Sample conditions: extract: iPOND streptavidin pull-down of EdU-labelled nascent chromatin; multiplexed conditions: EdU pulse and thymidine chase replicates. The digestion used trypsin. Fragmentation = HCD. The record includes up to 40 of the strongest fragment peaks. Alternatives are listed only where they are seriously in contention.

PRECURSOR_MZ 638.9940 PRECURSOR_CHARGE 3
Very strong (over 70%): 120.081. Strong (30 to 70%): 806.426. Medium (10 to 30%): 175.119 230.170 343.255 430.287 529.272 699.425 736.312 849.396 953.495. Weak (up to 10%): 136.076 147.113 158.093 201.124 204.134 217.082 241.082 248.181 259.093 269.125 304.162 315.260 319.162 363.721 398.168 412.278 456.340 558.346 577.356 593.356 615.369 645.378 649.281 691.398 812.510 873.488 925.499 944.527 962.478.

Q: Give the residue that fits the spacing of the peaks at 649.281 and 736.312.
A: A difference of 87.031 is observed; it matches serine (S), residue mass 87.032.

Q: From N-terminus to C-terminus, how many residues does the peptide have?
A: Its length is 14 residues.

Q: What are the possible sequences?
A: {"(+229.16)-LSFNDFLLSSEEER": "very high"}

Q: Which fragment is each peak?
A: imm. F at 120.081 | b5 at 806.426 | y6 at 736.312 | y1 at 175.119 | intact tag at 230.170 | b2 at 430.287 | y7 at 849.396 | b1 at 343.255 | b6 at 953.495 | y2 at 304.162 | b3 at 577.356 | y5 at 649.281 | b4 at 691.398 | y1-NH3 at 158.093 | a1 at 315.260 | y8 at 962.478 | a6 at 925.499 | int(SE) at 217.082 | int(LS) at 201.124 | int(EE-H2O) at 241.082 | int(EE) at 259.093 | b2-H2O at 412.278

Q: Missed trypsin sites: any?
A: None present.

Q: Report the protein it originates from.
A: Hydroxymethylglutaryl-CoA synthase (Hmgs, Q7K4Q9), residues 269 to 282.

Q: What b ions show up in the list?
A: b1, b2, b3, b4, b5 and b6.